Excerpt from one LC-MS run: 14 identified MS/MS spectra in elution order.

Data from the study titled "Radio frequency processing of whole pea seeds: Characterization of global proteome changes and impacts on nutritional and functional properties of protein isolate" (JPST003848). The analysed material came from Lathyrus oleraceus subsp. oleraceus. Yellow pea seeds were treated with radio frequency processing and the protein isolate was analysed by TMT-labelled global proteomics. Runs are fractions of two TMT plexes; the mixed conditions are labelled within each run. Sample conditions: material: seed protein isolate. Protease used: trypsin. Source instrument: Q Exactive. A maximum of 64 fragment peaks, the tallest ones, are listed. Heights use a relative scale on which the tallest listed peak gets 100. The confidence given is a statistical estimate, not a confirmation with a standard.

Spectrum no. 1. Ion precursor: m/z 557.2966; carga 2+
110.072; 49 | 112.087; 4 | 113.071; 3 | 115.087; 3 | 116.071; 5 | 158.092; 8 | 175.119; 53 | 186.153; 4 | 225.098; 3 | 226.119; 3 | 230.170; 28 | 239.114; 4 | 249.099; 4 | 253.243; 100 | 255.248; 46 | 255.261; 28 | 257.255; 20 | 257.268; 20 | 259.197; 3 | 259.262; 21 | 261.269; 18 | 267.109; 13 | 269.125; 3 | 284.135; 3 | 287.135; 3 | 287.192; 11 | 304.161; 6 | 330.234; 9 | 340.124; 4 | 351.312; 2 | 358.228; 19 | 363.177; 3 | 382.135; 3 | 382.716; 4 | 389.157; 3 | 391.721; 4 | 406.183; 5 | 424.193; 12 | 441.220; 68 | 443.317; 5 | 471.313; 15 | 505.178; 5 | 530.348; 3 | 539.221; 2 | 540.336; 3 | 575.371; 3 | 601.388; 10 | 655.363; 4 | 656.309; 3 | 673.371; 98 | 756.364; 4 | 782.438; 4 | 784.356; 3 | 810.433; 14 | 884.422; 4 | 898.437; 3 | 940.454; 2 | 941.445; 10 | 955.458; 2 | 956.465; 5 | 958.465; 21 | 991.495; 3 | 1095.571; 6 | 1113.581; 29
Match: (tmt)-GALSDHER (0.99)
Peak identities:
- y(1), 175.119
- y(2), 304.161
- y(3), 441.220
- y(6), 756.364
- b(1), 287.192
- b(2), 358.228
- b(3), 471.313
- b(5), 673.371
- b(6), 810.433
- y(1)-NH3, 158.092
- y(2)-NH3, 287.135
- y(3)-NH3, 424.193
- y(4)-NH3, 539.221
- b(4)-H2O, 540.336
- b(5)-H2O, 655.363
- a(1), 259.197
- a(2), 330.234
- a(3), 443.317
- a(6), 782.438
- p, 1113.581
- HE-CO internal, 239.114
- HE-H2O internal, 249.099
- HE internal, 267.109
- SDH internal, 340.124
- DHE internal, 382.135
- imm. H, 110.072
- imm. R-NH3, 112.087
- tag ion, 230.170

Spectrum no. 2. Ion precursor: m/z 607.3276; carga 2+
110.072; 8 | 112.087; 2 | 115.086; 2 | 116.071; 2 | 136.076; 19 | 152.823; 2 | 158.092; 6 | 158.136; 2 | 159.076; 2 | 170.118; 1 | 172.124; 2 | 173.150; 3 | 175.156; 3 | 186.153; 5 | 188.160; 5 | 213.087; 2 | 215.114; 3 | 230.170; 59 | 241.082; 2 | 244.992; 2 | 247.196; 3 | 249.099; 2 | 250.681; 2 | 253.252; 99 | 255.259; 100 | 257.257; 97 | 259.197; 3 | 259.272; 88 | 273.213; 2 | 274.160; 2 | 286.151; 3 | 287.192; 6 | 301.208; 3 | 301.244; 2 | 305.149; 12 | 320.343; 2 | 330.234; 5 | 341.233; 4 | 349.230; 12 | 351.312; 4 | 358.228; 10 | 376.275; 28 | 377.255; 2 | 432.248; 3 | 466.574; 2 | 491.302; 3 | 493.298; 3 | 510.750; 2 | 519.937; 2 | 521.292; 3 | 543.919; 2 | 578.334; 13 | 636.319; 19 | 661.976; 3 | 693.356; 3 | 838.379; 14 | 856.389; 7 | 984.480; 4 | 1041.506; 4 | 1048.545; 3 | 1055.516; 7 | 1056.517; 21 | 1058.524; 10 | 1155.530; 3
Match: (tmt)-GAYDSDK(tmt) (0.99)
Peak identities:
- y(1), 376.275
- y(2), 491.302
- y(3), 578.334
- y(4), 693.356
- b(1), 287.192
- b(2), 358.228
- b(3), 521.292
- b(4), 636.319
- b(6), 838.379
- a(1), 259.197
- a(2), 330.234
- a(3), 493.298
- imm. Y, 136.076
- tag ion, 230.170

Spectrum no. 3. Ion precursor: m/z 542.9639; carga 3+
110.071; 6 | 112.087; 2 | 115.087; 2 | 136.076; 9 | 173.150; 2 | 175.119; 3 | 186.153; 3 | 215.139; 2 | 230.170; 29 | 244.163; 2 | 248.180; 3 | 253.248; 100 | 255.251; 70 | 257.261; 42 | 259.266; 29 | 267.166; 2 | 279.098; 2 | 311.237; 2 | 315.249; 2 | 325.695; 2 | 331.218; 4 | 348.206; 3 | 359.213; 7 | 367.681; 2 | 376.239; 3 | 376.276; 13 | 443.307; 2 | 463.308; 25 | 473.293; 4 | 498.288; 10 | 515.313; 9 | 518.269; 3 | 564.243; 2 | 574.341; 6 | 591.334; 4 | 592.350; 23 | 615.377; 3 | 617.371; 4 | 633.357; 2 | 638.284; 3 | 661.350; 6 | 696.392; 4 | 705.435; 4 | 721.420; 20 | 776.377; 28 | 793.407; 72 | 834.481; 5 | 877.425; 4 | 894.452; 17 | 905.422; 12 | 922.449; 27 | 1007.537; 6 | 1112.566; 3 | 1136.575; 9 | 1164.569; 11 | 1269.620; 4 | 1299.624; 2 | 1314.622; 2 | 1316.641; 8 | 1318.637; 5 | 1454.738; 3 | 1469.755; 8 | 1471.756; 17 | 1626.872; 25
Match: (tmt)-ERYDEIESK(tmt) (0.99)
Peak identities:
- y(1), 376.276
- y(2), 463.308
- y(3), 592.350
- y(4), 705.435
- y(5), 834.481
- y(7), 1112.566
- b(1), 359.213
- b(2), 515.313
- b(4), 793.407
- b(5), 922.449
- b(6)++, 518.269
- b(7), 1164.569
- y(3)-H2O, 574.341
- b(2)-NH3, 498.288
- b(3)-NH3, 661.350
- b(4)-NH3, 776.377
- b(5)-NH3, 905.422
- a(1), 331.218
- a(5), 894.452
- a(7), 1136.575
- p, 1626.872
- RYDE internal, 564.243
- imm. R-NH3, 112.087
- imm. Y, 136.076
- tag ion, 230.170

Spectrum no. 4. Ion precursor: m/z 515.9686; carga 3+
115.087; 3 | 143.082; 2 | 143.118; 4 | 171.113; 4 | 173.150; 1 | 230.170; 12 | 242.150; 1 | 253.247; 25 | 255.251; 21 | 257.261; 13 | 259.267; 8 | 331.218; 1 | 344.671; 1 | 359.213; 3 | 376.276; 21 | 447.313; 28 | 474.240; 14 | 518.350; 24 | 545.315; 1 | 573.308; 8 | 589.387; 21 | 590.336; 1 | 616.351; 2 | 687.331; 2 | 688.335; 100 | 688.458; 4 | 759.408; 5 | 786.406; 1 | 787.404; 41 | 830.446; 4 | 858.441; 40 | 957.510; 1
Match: (tmt)-EDVDVAVAAAK(tmt) (0.99)
Peak identities:
- y(1), 376.276
- y(2), 447.313
- y(3), 518.350
- y(4), 589.387
- y(5), 688.458
- b(1), 359.213
- b(2), 474.240
- b(3), 573.308
- b(4), 688.335
- b(5), 787.404
- b(6), 858.441
- b(7), 957.510
- a(1), 331.218
- a(3), 545.315
- a(5), 759.408
- a(6), 830.446
- AA-CO internal, 115.087
- AA internal, 143.082
- VA-CO internal, 143.118
- VA internal, 171.113
- AVA internal, 242.150
- tag ion, 230.170

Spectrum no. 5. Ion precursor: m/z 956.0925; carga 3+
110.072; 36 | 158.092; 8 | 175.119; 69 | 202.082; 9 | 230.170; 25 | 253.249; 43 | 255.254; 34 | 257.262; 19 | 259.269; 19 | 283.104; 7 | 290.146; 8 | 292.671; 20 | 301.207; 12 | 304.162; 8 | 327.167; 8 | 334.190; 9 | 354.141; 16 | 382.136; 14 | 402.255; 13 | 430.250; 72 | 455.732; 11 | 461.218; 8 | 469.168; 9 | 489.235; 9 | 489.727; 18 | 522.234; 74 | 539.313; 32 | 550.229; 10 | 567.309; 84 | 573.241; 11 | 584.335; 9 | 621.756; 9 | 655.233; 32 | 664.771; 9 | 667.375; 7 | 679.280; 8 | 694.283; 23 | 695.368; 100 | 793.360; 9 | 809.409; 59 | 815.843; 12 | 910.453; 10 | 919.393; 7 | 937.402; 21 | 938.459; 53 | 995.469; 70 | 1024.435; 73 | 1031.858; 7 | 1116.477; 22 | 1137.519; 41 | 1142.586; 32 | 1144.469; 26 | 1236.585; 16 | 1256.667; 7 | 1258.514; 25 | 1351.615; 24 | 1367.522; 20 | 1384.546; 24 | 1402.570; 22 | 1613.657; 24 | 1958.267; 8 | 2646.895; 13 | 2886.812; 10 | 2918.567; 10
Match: [+229.1629]-AEHQNEGC[+45.9877]NSGIDVISGSVGDMSER (0.90)
Peak identities:
- y(1), 175.119
- y(2), 304.162
- y(4), 522.234
- y(6), 694.283
- y(9), 937.402
- y(10), 1024.435
- y(11), 1137.519
- y(12), 1236.585
- y(13), 1351.615
- b(1), 301.207
- b(2), 430.250
- b(3), 567.309
- b(4), 695.368
- b(5), 809.409
- b(6), 938.459
- b(7), 995.469
- b(8), 1144.469
- b(9), 1258.514
- b(11), 1402.570
- b(13)++, 815.843
- y(1)-NH3, 158.092
- y(9)-H2O, 919.393
- b(6)-NH3++, 461.218
- b(7)-H2O++, 489.235
- b(7)-NH3++, 489.727
- b(11)-H2O, 1384.546
- b(13)-NH3, 1613.657
- a(2), 402.255
- a(3), 539.313
- a(4), 667.375
- a(6), 910.453
- a(8), 1116.477
- NS internal, 202.082
- imm. H, 110.072
- tag ion, 230.170

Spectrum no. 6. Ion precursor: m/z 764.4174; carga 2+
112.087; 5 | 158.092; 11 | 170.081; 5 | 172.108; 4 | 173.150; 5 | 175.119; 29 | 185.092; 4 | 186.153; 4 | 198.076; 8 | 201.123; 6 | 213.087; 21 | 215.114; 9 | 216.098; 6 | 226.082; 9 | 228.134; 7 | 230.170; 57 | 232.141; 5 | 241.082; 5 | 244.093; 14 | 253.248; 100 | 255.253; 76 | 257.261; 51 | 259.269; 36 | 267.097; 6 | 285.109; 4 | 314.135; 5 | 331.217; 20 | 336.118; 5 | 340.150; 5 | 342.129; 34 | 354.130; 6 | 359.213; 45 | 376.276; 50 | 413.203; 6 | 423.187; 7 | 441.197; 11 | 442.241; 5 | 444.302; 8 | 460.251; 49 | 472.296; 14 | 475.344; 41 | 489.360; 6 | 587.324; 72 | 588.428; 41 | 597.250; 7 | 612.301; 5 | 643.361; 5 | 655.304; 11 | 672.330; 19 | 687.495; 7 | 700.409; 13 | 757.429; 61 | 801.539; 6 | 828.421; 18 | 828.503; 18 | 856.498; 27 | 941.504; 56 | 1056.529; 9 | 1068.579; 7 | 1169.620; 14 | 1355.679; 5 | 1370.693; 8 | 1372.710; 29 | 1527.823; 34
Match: (tmt)-EIDIGVPDEVGR (0.99)
Peak identities:
- y(1), 175.119
- y(2), 232.141
- y(4), 460.251
- y(6), 672.330
- y(8), 828.421
- y(9), 941.504
- y(10), 1056.529
- y(11), 1169.620
- b(1), 359.213
- b(2), 472.296
- b(3), 587.324
- b(4), 700.409
- b(5), 757.429
- b(6), 856.498
- b(8), 1068.579
- y(1)-NH3, 158.092
- y(2)-NH3, 215.114
- y(4)-H2O, 442.241
- y(6)-NH3, 655.304
- a(1), 331.217
- a(2), 444.302
- a(6), 828.503
- p, 1527.823
- PDE internal, 342.129
- VPDE internal, 441.197
- imm. R-NH3, 112.087
- tag ion, 230.170

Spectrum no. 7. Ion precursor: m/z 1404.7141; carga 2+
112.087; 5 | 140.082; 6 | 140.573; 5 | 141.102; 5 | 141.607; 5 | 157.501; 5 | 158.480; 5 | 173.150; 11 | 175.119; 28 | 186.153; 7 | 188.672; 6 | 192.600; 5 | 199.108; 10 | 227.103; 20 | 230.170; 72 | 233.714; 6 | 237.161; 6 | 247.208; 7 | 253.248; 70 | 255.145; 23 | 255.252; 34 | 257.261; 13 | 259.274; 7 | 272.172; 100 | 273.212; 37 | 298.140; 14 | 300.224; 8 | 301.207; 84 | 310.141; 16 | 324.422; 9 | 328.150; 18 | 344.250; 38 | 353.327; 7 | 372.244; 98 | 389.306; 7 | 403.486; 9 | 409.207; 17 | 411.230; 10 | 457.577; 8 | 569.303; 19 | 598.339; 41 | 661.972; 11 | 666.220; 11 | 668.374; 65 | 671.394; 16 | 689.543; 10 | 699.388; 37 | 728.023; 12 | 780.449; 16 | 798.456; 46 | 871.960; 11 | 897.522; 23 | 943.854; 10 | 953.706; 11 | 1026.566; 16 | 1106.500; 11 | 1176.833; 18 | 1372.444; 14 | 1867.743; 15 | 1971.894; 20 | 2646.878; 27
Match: (tmt)-AAPETVVEPEVTVDSTNGDVPAEPR (0.90)
Peak identities:
- y(1), 175.119
- y(2), 272.172
- y(5), 569.303
- y(6), 668.374
- b(1), 301.207
- b(2), 372.244
- b(4), 598.339
- b(5), 699.388
- b(6), 798.456
- b(7), 897.522
- b(8), 1026.566
- y(2)-NH3, 255.145
- b(6)-H2O, 780.449
- a(1), 273.212
- a(2), 344.250
- a(5), 671.394
- PE-CO internal, 199.108
- PE internal, 227.103
- APE internal, 298.140
- PET-H2O internal, 310.141
- PET internal, 328.150
- imm. R-NH3, 112.087
- tag ion, 230.170

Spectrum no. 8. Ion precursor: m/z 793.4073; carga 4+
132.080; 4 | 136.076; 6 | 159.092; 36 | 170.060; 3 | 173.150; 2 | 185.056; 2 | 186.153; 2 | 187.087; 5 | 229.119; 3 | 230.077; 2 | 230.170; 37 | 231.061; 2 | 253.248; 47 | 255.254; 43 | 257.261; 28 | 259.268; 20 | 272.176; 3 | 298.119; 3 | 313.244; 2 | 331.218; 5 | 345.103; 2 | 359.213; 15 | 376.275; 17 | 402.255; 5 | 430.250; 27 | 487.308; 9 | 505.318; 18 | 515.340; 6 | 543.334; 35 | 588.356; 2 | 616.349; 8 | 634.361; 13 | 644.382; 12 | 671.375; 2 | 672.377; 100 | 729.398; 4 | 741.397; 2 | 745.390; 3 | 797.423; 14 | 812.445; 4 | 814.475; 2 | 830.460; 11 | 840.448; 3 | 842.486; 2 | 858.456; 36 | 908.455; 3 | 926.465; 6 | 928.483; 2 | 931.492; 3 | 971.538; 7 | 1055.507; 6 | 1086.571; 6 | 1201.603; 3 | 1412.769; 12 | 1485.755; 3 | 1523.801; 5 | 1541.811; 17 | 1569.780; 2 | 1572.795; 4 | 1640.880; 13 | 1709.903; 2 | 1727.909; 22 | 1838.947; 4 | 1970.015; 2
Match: (tmt)-EALEWLDDNQSVEK(tmt)EEYEEK(tmt) (0.99)
Peak identities:
- y(1), 376.275
- y(2), 505.318
- y(3), 634.361
- y(4), 797.423
- y(5), 926.465
- y(6), 1055.507
- y(7), 1412.769
- y(8), 1541.811
- y(9), 1640.880
- y(10), 1727.909
- y(11)++, 928.483
- y(12), 1970.015
- b(1), 359.213
- b(2), 430.250
- b(3), 543.334
- b(4), 672.377
- b(5), 858.456
- b(6), 971.538
- b(7), 1086.571
- b(8), 1201.603
- y(2)-H2O, 487.308
- y(3)-H2O, 616.349
- y(5)-H2O, 908.455
- y(8)-H2O, 1523.801
- y(10)-H2O, 1709.903
- y(11)-NH3, 1838.947
- b(5)-H2O, 840.448
- a(1), 331.218
- a(2), 402.255
- a(3), 515.340
- a(4), 644.382
- a(5), 830.460
- LD internal, 229.119
- DN internal, 230.077
- DD internal, 231.061
- DDN internal, 345.103
- EK(tmt)EE internal, 745.390
- imm. Y, 136.076
- imm. W, 159.092
- tag ion, 230.170

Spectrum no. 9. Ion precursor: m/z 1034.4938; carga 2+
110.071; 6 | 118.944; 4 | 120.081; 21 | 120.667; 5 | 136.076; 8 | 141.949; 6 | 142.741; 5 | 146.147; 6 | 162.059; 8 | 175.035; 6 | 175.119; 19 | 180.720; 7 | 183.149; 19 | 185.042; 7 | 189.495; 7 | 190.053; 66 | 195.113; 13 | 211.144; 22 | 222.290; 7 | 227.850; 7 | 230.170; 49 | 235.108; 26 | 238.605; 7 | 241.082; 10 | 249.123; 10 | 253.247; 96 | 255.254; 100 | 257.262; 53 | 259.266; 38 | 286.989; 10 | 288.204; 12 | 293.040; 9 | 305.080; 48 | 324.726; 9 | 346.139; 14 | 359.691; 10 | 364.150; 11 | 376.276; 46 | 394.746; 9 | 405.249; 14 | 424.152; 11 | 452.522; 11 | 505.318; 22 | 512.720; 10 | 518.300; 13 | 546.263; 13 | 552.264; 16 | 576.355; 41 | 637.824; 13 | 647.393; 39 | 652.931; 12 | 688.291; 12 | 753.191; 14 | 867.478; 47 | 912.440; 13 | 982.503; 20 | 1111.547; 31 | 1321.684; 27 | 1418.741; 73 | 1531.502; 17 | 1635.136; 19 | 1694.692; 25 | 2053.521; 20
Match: (ac)-M(ox)DFTPPPIEDGYAAEK(tmt) (0.99)
Peak identities:
- y(1), 376.276
- y(2), 505.318
- y(3), 576.355
- y(4), 647.393
- y(6), 867.478
- y(7), 982.503
- y(8), 1111.547
- y(10), 1321.684
- y(11), 1418.741
- b(1), 190.053
- b(2), 305.080
- b(2)-CH4SO, 241.082
- a(1), 162.059
- a(3), 424.152
- DFT-H2O internal, 346.139
- DFT internal, 364.150
- PPPI internal, 405.249
- PPIED internal, 552.264
- imm. F, 120.081
- imm. Y, 136.076
- tag ion, 230.170

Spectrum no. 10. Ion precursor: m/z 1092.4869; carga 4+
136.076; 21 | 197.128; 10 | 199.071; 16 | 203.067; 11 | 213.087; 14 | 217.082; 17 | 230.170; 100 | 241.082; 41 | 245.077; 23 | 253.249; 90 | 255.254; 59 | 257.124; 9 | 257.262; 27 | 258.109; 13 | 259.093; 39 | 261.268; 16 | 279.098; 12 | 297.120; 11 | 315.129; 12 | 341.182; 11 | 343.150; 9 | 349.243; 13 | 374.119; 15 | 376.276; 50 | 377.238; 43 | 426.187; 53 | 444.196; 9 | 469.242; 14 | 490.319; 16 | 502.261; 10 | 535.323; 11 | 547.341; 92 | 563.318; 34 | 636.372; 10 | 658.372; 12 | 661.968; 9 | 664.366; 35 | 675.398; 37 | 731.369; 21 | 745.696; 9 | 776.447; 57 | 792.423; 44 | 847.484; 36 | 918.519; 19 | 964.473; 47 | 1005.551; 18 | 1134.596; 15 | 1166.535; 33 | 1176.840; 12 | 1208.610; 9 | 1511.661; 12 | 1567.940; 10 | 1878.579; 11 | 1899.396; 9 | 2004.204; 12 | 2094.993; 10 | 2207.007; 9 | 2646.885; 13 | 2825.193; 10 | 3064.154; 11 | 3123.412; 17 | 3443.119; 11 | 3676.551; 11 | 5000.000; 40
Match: (tmt)-FWTQGDSDSEEEEQSDYDEEIENAAVESAATQGNK(tmt) (0.90)
Peak identities:
- y(1), 376.276
- y(2), 490.319
- y(3), 547.341
- y(4), 675.398
- y(5), 776.447
- y(6), 847.484
- y(7), 918.519
- y(8), 1005.551
- y(9), 1134.596
- b(1), 377.238
- b(2), 563.318
- b(3), 664.366
- b(4), 792.423
- b(6), 964.473
- b(8), 1166.535
- b(11), 1511.661
- y(4)-NH3, 658.372
- a(1), 349.243
- a(2), 535.323
- a(3), 636.372
- SE-H2O internal, 199.071
- DS internal, 203.067
- SE internal, 217.082
- EE-H2O internal, 241.082
- DE internal, 245.077
- NAA internal, 257.124
- EQ internal, 258.109
- EE internal, 259.093
- DY internal, 279.098
- ENA-H2O internal, 297.120
- ENA internal, 315.129
- DEE internal, 374.119
- imm. Y, 136.076
- tag ion, 230.170

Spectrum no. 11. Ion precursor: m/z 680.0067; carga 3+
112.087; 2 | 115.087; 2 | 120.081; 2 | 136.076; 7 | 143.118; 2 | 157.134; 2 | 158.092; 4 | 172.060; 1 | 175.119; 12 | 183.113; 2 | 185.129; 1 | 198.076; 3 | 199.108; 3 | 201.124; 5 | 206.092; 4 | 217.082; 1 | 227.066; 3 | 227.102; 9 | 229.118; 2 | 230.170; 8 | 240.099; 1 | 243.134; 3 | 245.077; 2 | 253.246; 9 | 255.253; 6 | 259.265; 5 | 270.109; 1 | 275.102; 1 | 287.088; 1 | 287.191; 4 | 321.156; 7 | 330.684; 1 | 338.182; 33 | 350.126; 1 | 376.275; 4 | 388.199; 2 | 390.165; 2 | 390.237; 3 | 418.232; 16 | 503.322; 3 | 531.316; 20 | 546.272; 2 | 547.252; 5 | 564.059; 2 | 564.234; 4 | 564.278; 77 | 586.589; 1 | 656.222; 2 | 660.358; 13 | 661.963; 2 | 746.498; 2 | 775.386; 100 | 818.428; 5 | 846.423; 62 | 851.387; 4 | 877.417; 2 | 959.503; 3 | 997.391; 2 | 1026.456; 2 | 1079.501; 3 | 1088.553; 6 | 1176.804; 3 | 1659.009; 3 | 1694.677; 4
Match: (tmt)-GMIEDAIEVATDPEYR (0.99)
Peak identities:
- y(1), 175.119
- y(2), 338.182
- y(4), 564.278
- y(7), 851.387
- y(9), 1079.501
- b(1), 287.191
- b(2), 418.232
- b(3), 531.316
- b(4), 660.358
- b(5), 775.386
- b(6), 846.423
- b(7), 959.503
- b(8), 1088.553
- y(1)-NH3, 158.092
- y(2)-NH3, 321.156
- y(4)-H2O, 546.272
- y(4)-NH3, 547.252
- a(2), 390.237
- a(3), 503.322
- a(6), 818.428
- AI-CO internal, 157.134
- AI internal, 185.129
- PE-CO internal, 199.108
- EV-CO internal, 201.124
- TD internal, 217.082
- ED-H2O internal, 227.066
- PE internal, 227.102
- EV internal, 229.118
- IE internal, 243.134
- ED internal, 245.077
- PEY internal, 390.165
- imm. R-NH3, 112.087
- imm. Y, 136.076
- tag ion, 230.170

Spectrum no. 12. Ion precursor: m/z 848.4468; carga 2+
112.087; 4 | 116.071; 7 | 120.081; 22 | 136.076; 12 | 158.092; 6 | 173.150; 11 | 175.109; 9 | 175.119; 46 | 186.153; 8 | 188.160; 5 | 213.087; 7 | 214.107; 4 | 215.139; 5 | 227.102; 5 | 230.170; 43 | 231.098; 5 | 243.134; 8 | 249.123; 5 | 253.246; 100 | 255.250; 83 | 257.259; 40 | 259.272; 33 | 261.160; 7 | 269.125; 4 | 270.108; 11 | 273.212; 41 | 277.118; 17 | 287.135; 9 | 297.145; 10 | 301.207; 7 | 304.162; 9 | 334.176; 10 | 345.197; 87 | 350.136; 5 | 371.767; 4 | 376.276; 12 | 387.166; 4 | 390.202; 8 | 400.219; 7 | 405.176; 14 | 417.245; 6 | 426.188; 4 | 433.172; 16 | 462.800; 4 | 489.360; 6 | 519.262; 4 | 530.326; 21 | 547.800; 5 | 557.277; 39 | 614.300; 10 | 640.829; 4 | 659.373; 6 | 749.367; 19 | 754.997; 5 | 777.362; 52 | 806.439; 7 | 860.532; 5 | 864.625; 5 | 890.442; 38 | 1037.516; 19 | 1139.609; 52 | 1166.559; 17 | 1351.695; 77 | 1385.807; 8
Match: (tmt)-DPDGYIFEILER (0.99)
Peak identities:
- y(1), 175.119
- y(2), 304.162
- y(3), 417.245
- y(4), 530.326
- y(5), 659.373
- y(6), 806.439
- y(9), 1139.609
- y(11), 1351.695
- b(1), 345.197
- b(3), 557.277
- b(4), 614.300
- b(5), 777.362
- b(6), 890.442
- b(7), 1037.516
- b(8), 1166.559
- y(1)-NH3, 158.092
- y(2)-NH3, 287.135
- y(3)-NH3, 400.219
- a(5), 749.367
- PD internal, 213.087
- EI-CO internal, 215.139
- EI internal, 243.134
- FE-CO internal, 249.123
- IF internal, 261.160
- PDG internal, 270.108
- FE internal, 277.118
- GYI internal, 334.176
- IFE internal, 390.202
- PDGY internal, 433.172
- imm. R-NH3, 112.087
- imm. F, 120.081
- imm. Y, 136.076
- tag ion, 230.170

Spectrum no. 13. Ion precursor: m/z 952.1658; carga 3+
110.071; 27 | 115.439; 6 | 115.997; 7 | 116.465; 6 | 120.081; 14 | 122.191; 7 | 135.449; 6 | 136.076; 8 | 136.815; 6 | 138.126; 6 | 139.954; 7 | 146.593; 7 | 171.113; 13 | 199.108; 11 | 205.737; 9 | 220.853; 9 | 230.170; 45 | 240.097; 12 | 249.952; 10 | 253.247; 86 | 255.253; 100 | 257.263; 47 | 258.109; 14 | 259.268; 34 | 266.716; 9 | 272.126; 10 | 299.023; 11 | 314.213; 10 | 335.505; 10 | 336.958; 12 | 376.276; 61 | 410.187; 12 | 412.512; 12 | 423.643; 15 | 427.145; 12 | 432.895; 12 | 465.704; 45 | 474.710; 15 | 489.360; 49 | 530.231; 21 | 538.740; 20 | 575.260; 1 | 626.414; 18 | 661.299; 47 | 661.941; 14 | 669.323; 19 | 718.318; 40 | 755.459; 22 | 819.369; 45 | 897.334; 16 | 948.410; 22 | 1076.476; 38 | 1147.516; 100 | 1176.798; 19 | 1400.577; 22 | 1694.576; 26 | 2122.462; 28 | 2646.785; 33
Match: (tmt)-DSNDGTEQALVAELNALEEHLK(tmt) (0.90)
Peak identities:
- y(1), 376.276
- y(2), 489.360
- y(3), 626.414
- y(4), 755.459
- b(4), 661.299
- b(5), 718.318
- b(6), 819.369
- b(7), 948.410
- b(8), 1076.476
- b(9), 1147.516
- imm. H, 110.071
- tag ion, 230.170

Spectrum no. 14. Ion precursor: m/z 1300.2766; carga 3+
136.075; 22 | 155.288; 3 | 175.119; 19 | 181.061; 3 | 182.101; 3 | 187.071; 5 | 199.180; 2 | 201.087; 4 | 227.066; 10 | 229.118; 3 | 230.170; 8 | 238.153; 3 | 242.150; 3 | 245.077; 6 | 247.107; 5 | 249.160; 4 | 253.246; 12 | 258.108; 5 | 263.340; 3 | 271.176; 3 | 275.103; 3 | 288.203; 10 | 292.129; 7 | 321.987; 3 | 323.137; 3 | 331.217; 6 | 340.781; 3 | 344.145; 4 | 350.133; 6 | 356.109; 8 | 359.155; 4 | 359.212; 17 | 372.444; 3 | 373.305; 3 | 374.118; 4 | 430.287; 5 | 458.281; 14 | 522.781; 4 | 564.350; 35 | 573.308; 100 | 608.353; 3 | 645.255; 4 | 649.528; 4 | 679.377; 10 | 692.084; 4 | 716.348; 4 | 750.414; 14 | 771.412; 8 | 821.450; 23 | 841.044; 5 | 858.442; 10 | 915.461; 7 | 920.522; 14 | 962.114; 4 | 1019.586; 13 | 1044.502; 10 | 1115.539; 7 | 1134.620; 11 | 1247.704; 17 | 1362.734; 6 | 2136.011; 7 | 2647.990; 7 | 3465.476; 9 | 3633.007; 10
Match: (tmt)-EVDPTSGEAEDDGVEDEYQLEDLDVVAADYILR (0.99)
Peak identities:
- y(1), 175.119
- y(2), 288.203
- y(4), 564.350
- y(5), 679.377
- y(6), 750.414
- y(7), 821.450
- y(8), 920.522
- y(9), 1019.586
- y(10), 1134.620
- y(11), 1247.704
- y(12), 1362.734
- b(1), 359.212
- b(2), 458.281
- b(3), 573.308
- b(5), 771.412
- b(6), 858.442
- b(7), 915.461
- b(8), 1044.502
- b(9), 1115.539
- y(2)-NH3, 271.176
- a(1), 331.217
- a(2), 430.287
- GE internal, 187.071
- EA internal, 201.087
- ED-H2O internal, 227.066
- VE internal, 229.118
- QL internal, 242.150
- ED internal, 245.077
- GEA internal, 258.108
- YQ internal, 292.129
- VED internal, 344.145
- ADY internal, 350.133
- EDE-H2O internal, 356.109
- EDE internal, 374.118
- imm. Y, 136.075
- tag ion, 230.170